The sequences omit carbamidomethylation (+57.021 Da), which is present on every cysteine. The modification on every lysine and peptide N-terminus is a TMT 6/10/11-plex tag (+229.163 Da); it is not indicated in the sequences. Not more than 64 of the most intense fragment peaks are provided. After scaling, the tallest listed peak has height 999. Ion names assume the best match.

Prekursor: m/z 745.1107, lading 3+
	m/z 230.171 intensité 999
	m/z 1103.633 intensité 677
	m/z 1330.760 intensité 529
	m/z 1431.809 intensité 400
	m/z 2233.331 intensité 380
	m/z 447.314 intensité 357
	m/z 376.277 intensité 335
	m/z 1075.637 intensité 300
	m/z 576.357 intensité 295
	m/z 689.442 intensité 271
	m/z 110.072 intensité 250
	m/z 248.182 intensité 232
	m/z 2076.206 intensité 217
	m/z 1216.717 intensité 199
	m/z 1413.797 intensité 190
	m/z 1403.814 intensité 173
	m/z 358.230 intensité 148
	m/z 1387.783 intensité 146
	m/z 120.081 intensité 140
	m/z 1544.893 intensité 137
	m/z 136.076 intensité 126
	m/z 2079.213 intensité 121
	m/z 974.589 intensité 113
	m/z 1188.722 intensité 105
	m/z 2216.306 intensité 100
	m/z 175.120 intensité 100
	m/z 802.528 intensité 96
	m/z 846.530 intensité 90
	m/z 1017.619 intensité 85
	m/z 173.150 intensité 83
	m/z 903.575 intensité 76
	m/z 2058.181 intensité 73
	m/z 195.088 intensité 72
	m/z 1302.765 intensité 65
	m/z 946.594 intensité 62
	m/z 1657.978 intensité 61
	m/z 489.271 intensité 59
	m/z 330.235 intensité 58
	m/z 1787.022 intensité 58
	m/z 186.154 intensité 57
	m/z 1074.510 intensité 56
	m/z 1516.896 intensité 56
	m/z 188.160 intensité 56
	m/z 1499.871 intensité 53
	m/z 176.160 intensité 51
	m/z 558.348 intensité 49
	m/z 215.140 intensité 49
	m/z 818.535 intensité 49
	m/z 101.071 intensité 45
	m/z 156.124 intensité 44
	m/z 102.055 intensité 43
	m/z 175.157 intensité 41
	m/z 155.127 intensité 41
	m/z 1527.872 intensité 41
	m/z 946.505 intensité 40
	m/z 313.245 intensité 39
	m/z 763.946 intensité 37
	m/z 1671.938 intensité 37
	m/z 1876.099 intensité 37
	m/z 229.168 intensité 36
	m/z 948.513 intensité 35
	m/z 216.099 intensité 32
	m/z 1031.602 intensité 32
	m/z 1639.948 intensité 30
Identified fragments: y1 (376.277), y2 (447.314), y3 (576.357), y4 (689.442), y5 (802.528), y6 (903.575), y7 (1017.619), y12 (1876.099), b1 (358.230), b2 (489.271), b3 (846.530), b4 (974.589), b5 (1103.633), b6 (1216.717), b7 (1330.760), b8 (1431.809), b9 (1544.893), b10 (1657.978), b11 (1787.022), y3-H2O (558.348), b8-H2O (1413.797), b9-NH3 (1527.872), b9-H2O^2 (763.946), a1 (330.235), a3 (818.535), a4 (946.594), a5 (1075.637), a6 (1188.722), a7 (1302.765), a8 (1403.814), a9 (1516.896), p (2233.331), TL internal (215.140), NT internal (216.099), Q immonium (101.071), E immonium (102.055), cleaved tag (230.171)
Peptide call: QMKQEINTLLEAK
ID confidence: confident, 99%
PTMs: only the fixed ones
Monoisotopic mass: 2232.3120 Da
Error: -0.8 ppm
Bond coverage: 12 of 12
Protein: Rho-associated protein kinase 1 (ROCK1, Q13464)
Species: Homo sapiens
Precursor neutral mass: 2232.310 Da

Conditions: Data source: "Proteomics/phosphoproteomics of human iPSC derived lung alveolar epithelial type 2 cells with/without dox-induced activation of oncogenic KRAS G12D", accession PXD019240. Origin (species): Homo sapiens. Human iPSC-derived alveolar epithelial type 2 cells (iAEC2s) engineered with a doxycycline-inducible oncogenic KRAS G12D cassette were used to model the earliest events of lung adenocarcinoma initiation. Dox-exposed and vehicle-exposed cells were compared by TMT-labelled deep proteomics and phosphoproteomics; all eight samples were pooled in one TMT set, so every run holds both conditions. Sample conditions: strain: iPSC line with NKX2-1 GFP and SFTPC tdTomato reporters; material: iPSC-derived alveolar epithelial type 2 cells; genotype: doxycycline-inducible KRAS G12D in AAVS1; extract: whole proteome; tmt mix: doxycycline vs vehicle. The digest was prepared with trypsin. These spectra were measured on Q Exactive HF-X. Fragments with a clear isotope pattern were recalculated as singly charged ions.